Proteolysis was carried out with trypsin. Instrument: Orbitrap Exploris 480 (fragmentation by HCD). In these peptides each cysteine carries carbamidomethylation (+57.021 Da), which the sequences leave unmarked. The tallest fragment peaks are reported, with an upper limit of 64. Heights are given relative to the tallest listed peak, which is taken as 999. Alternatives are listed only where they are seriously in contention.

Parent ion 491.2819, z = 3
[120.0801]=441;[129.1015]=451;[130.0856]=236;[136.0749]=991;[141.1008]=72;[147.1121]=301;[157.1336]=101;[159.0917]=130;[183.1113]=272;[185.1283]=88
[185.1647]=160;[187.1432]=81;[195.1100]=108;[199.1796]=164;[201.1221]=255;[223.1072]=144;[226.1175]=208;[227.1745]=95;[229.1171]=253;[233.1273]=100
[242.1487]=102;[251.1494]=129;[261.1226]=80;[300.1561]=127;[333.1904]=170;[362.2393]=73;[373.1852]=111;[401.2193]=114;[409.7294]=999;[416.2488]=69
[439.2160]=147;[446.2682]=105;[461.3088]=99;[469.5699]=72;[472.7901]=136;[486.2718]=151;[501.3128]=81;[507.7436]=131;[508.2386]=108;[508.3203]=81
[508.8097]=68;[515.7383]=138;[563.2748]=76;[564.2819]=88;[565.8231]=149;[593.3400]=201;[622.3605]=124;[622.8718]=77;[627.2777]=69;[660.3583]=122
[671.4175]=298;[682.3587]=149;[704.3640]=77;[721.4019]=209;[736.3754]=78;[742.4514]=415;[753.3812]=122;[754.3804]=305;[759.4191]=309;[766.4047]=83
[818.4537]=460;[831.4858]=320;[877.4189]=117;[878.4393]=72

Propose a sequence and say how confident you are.
EVLDALGEALVSKK (almost certain, 99%)

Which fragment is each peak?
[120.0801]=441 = unknown;[129.1015]=451 = y_1-H2O;[130.0856]=236 = y_1-NH3;[136.0749]=991 = unknown;[141.1008]=72 = unknown;[147.1121]=301 = y_1;[157.1336]=101 = unknown;[159.0917]=130 = unknown;[183.1113]=272 = unknown;[185.1283]=88 = unknown
[185.1647]=160 = unknown;[187.1432]=81 = unknown;[195.1100]=108 = unknown;[199.1796]=164 = unknown;[201.1221]=255 = a_2;[223.1072]=144 = unknown;[226.1175]=208 = unknown;[227.1745]=95 = unknown;[229.1171]=253 = b_2;[233.1273]=100 = unknown
[242.1487]=102 = unknown;[251.1494]=129 = unknown;[261.1226]=80 = unknown;[300.1561]=127 = unknown;[333.1904]=170 = unknown;[362.2393]=73 = y_3;[373.1852]=111 = unknown;[401.2193]=114 = unknown;[409.7294]=999 = unknown;[416.2488]=69 = y_8²⁺
[439.2160]=147 = b_4-H2O;[446.2682]=105 = unknown;[461.3088]=99 = y_4;[469.5699]=72 = unknown;[472.7901]=136 = y_9²⁺;[486.2718]=151 = unknown;[501.3128]=81 = unknown;[507.7436]=131 = unknown;[508.2386]=108 = unknown;[508.3203]=81 = unknown
[508.8097]=68 = unknown;[515.7383]=138 = unknown;[563.2748]=76 = unknown;[564.2819]=88 = unknown;[565.8231]=149 = y_11²⁺;[593.3400]=201 = unknown;[622.3605]=124 = y_12²⁺;[622.8718]=77 = unknown;[627.2777]=69 = unknown;[660.3583]=122 = unknown
[671.4175]=298 = unknown;[682.3587]=149 = unknown;[704.3640]=77 = unknown;[721.4019]=209 = unknown;[736.3754]=78 = unknown;[742.4514]=415 = unknown;[753.3812]=122 = unknown;[754.3804]=305 = unknown;[759.4191]=309 = unknown;[766.4047]=83 = unknown
[818.4537]=460 = unknown;[831.4858]=320 = y_8;[877.4189]=117 = unknown;[878.4393]=72 = unknown

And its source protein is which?
ABC transporter domain-containing protein (abcf-1, Q19554), residues 609 to 622.

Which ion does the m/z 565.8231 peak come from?
That peak, m/z 565.8231, is y_11²⁺: the last 11 residues (DALGEALVSKK), charge 2+.

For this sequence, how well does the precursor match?
The theoretical m/z is 491.2837, which gives an error of -3.7 ppm.